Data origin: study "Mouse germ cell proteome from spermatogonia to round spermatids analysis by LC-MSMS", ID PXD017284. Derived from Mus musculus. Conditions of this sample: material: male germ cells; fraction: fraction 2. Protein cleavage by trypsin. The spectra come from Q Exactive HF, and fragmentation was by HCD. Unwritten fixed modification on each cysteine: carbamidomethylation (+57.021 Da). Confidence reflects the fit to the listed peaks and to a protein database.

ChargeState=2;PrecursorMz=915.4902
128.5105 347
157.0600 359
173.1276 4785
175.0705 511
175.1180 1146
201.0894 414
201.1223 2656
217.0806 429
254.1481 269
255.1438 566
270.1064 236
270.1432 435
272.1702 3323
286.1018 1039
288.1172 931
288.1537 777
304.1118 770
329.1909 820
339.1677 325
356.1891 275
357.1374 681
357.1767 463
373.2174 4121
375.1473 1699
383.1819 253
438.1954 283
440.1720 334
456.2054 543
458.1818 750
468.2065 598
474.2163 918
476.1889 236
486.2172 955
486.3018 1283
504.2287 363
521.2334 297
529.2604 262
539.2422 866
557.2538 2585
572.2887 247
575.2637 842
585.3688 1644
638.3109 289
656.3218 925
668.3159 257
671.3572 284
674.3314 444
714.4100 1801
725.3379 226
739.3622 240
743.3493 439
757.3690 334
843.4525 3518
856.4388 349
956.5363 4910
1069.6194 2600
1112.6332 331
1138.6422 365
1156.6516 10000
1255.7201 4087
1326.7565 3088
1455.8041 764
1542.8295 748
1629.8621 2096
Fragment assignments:
y1 +R 175.1180
y2 +P 272.1702
y3 +T 373.2174
y4 +I 486.3018
y5 +V 585.3688
y6 +E 714.4100
y7 +E 843.4525
y8 +L 956.5363
y9 +L 1069.6194
y10 +S 1156.6516
y11 +V 1255.7201
y12 +A 1326.7565
y13 +E 1455.8041
y14 +S 1542.8295
y15 +S 1629.8621
b2 +TV 201.1223
b3 +S 288.1537
b5 +SE 504.2287
b6 +A 575.2637
b7 +V 674.3314
y2-NH3 255.1438
y3-NH3 356.1891
y10-H2O 1138.6422
b3-H2O 270.1432
b4-H2O 357.1767
b5-H2O 486.2172
b6-H2O 557.2538
b7-H2O 656.3218
b8-H2O 743.3493
b9-H2O 856.4388
a2 173.1276
int(SS-H2O) 157.0600
int(SS) 175.0705
int(SE) 217.0806
int(SEA-H2O) 270.1064
int(SSE-H2O) 286.1018
int(SEA) 288.1172
int(SSE) 304.1118
int(SSEA) 375.1473
Plausible peptides:
* TVSSEAVSLLEEVITPR [0.99]
Modified residues: none
Formula: C79H136N20O29
Monoisotopic mass: 1828.9782 Da
Error: -6.8 ppm
Intensity explained: 87%
Organism: Mus musculus